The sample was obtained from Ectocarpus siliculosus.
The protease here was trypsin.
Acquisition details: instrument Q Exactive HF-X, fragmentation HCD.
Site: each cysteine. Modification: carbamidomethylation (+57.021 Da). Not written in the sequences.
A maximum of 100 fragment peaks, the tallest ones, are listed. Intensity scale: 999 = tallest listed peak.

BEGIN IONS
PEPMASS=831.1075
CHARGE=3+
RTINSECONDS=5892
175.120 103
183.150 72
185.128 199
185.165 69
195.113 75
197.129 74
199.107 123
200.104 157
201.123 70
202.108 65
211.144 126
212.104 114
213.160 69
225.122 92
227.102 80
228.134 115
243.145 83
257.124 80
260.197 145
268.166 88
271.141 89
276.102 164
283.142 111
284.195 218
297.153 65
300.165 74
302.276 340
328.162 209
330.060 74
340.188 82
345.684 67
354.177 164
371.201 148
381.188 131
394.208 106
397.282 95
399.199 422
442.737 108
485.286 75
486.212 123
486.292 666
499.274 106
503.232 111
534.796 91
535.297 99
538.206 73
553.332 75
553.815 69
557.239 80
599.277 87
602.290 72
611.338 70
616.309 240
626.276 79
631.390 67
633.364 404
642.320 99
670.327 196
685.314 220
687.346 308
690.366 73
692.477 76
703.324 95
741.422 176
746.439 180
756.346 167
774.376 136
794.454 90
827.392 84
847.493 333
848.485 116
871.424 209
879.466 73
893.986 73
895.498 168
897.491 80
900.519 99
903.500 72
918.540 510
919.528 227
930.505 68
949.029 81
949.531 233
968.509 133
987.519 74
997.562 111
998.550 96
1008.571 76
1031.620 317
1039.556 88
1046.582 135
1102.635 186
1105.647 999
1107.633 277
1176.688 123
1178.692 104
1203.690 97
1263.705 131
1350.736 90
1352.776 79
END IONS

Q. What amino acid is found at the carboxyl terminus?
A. Lysine, written K.

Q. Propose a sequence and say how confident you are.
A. SGMLNLAPTSTGSATAIATIFPELK - 99%

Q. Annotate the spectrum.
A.
  260.197 y2
  486.292 y4
  633.364 y5
  746.439 y6
  847.493 y7
  918.540 y8
  1031.620 y9
  1102.635 y10
  1203.690 y11
  276.102 b3
  503.232 b5
  616.309 b6
  687.346 b7
  900.519 y8-H2O
  893.986 y18-H2O(2+)
  599.277 b6-NH3
  670.327 b7-NH3
  340.188 int(PEL)